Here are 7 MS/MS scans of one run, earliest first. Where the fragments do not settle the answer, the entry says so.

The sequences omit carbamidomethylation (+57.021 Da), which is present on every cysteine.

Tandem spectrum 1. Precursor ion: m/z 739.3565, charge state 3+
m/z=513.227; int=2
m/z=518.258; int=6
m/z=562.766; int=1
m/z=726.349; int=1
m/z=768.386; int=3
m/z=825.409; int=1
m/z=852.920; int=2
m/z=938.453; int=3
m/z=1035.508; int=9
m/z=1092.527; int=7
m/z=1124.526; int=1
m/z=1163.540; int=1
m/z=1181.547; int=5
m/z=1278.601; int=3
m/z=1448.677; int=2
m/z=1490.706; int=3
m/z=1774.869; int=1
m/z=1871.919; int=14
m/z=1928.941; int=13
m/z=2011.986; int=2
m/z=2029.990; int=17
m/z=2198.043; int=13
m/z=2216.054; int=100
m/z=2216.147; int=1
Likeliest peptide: none found

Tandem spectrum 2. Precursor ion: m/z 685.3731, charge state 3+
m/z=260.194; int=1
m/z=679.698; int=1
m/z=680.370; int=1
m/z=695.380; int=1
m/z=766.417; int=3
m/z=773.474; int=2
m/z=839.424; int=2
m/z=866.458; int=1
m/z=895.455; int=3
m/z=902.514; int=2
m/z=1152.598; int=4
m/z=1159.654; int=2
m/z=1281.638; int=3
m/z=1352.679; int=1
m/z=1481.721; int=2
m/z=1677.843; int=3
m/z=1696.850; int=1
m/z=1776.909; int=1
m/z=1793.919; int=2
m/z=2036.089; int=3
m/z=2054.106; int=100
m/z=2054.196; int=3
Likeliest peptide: AAGRPELAEKEEAEITVLK 0.90
Mods: none | Species: Akkermansia muciniphila
Fragment ions:
260.194: y2
679.698: precursor-NH3^3
680.370: y12^2
695.380: b7
766.417: b8
773.474: y7
839.424: b16-H2O^2
895.455: b9
902.514: y8
1152.598: b11
1159.654: y10
1281.638: b12
1352.679: b13
1481.721: b14
1677.843: b16-H2O
1776.909: b17-H2O
2054.106: precursor

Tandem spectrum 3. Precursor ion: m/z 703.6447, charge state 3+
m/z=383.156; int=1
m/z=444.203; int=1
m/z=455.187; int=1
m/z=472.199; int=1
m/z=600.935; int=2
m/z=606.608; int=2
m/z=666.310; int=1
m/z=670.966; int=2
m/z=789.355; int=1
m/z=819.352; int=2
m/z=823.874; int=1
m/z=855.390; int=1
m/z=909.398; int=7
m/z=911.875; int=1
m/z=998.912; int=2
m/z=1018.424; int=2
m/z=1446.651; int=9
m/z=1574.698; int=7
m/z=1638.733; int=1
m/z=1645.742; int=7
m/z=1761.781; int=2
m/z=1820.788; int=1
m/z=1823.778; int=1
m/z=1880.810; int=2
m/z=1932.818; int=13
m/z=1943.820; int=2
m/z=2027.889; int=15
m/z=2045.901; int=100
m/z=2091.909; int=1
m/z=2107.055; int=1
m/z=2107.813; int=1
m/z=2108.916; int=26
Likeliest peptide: LNGDAQDTIVDM(+15.99)LENCER 0.60
Fragment ions:
383.156: b4-NH3
855.390: y14^2
1018.424: y8-CH4SO
1446.651: y12-CH4SO
1638.733: y13
1645.742: b15
2108.916: precursor

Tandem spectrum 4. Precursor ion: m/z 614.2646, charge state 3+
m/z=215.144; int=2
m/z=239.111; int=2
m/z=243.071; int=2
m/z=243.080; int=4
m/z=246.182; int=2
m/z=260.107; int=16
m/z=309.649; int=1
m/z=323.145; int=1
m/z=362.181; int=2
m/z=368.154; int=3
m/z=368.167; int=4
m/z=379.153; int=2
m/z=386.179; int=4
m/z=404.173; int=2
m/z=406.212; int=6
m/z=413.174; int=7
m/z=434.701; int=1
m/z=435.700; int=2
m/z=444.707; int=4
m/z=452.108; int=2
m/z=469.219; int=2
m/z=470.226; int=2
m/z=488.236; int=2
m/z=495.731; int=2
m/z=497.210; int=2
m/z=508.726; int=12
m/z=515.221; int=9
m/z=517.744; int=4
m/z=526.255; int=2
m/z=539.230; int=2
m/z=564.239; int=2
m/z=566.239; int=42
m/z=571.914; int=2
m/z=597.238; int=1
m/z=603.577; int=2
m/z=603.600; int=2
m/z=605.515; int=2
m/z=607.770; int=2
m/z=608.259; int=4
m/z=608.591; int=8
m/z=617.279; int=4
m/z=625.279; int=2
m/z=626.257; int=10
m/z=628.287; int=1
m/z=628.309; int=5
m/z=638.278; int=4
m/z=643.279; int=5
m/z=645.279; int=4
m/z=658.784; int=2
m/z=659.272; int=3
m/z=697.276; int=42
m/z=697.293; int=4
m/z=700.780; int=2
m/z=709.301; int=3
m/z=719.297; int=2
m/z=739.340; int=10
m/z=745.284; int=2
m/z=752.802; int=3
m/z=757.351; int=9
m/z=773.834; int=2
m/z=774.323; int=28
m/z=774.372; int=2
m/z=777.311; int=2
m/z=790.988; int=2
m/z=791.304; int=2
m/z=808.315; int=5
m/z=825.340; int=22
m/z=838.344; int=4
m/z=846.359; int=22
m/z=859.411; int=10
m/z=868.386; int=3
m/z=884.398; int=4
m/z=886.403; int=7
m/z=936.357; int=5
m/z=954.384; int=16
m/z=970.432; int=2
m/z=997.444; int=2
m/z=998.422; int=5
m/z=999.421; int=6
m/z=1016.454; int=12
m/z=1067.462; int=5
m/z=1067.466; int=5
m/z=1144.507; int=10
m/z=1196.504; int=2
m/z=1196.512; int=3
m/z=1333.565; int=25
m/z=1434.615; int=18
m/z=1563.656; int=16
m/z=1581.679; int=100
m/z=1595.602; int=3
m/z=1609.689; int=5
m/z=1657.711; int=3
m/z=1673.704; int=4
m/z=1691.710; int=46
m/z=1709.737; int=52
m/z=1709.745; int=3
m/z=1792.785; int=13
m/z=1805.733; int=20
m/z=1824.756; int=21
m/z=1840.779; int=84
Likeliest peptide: MQFTHEIEQMCCVK 0.99
Mods: only the fixed ones | Species: Akkermansia muciniphila
Fragment ions:
239.111: int TH
243.080: b2-NH3
246.182: y2
260.107: b2
323.145: b5^2
368.154: int THE
379.153: b6-NH3^2
386.179: int FTH
406.212: y3
413.174: y6^2
435.700: b7-NH3^2
452.108: int MCC
508.726: b8^2
515.221: int FTHE
564.239: b9-NH3^2
566.239: y4
608.259: precursor-H2O^3
608.591: precursor-NH3^3
638.278: b10^2
645.279: b5
697.276: y5
774.323: b6
808.315: y6-NH3
825.340: y6
846.359: y13-H2O^2
954.384: y7
999.421: b8-NH3
1016.454: b8
1067.466: y8
1144.507: b9
1196.512: y9
1333.565: y10
1434.615: y11
1563.656: y12-H2O
1581.679: y12
1595.602: b12
1691.710: y13-H2O
1709.745: y13
1840.779: precursor

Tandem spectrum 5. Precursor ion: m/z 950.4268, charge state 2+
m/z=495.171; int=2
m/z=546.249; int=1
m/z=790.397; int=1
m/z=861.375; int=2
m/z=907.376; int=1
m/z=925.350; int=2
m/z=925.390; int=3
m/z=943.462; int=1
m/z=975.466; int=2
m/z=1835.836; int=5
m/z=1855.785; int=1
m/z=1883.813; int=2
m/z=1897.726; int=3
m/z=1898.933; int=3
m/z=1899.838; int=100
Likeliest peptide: DKNGNFIWPGYGDNM(+15.99)R 0.60
Fragment ions:
907.376: y8-H2O
925.390: y8
975.466: b8
1899.838: precursor

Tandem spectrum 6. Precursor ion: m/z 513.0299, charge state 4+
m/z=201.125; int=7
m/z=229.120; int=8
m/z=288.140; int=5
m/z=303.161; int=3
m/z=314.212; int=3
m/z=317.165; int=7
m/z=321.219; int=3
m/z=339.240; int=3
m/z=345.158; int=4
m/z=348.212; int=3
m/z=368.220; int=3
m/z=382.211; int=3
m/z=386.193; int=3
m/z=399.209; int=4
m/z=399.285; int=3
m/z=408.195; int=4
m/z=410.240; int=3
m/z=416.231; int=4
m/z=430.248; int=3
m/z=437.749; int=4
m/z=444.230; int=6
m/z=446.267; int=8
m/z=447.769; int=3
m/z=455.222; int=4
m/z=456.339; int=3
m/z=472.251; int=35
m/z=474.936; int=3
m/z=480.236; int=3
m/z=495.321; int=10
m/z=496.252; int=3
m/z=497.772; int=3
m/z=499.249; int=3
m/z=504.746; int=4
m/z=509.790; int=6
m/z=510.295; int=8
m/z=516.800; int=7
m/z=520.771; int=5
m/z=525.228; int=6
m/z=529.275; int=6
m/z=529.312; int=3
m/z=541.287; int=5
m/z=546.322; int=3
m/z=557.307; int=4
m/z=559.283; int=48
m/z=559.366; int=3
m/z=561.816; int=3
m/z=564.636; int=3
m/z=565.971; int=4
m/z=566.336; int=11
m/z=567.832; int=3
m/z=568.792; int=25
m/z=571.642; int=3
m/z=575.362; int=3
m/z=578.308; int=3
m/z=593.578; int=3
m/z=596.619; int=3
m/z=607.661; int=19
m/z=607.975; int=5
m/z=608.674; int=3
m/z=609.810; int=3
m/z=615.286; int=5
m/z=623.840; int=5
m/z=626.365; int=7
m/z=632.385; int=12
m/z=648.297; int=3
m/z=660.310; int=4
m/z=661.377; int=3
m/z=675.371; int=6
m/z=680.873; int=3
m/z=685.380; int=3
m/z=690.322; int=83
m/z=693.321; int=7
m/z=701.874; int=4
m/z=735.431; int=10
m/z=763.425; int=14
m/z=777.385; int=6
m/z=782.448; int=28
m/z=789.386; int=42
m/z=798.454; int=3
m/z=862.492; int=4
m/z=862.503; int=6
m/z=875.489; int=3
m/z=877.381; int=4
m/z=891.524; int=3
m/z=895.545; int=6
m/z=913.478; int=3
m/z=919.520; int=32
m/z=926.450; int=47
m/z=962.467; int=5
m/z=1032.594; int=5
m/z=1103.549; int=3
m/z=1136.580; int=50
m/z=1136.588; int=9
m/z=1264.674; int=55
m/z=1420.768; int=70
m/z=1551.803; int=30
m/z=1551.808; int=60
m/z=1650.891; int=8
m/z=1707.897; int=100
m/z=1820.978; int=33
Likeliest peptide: DLIGVMGVKPIHVMSPAER 0.99
Mods: none | Species: Akkermansia muciniphila
Fragment ions:
201.125: a2
229.120: b2
314.212: a3
339.240: int KPI
345.158: int GVMG
386.193: y7-H2O^2
416.231: int MGVK
455.222: y4-NH3
472.251: y4
559.283: y5
568.792: y10^2
578.308: int PIHVM
607.661: y17^3
623.840: y11-H2O^2
690.322: y6
701.874: y13-H2O^2
789.386: y7
926.450: y8
1136.588: y10
1264.674: y11
1420.768: y13
1551.808: y14
1650.891: y15
1707.897: y16
1820.978: y17

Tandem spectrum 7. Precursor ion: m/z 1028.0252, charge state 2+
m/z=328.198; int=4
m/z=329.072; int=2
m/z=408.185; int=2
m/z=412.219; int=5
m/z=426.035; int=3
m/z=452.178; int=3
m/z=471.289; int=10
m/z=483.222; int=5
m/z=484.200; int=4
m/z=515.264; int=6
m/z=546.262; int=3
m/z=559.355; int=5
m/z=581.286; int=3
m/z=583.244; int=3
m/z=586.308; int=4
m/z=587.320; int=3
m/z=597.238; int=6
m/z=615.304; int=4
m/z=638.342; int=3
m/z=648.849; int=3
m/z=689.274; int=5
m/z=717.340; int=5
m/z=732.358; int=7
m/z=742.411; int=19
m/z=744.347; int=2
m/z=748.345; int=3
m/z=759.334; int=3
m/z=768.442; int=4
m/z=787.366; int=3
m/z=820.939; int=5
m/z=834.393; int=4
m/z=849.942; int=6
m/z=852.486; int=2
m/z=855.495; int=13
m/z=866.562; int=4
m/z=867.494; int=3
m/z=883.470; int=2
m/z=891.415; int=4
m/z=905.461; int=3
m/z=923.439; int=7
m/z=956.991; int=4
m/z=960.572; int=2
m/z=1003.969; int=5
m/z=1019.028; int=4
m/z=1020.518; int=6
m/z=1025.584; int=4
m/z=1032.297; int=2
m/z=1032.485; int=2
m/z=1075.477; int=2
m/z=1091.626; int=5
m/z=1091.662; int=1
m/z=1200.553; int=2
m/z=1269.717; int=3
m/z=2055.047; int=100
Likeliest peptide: no peptide assigned

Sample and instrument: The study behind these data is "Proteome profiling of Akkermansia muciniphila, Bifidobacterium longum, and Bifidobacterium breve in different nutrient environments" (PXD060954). Sample species: Akkermansia muciniphila ATCC BAA-835. The sample: strain: ATCC BAA-835; treatment: monoculture; medium: BHI base medium; material: cell pellet; time: 24 h. Digest: trypsin. MS used: timsTOF Pro.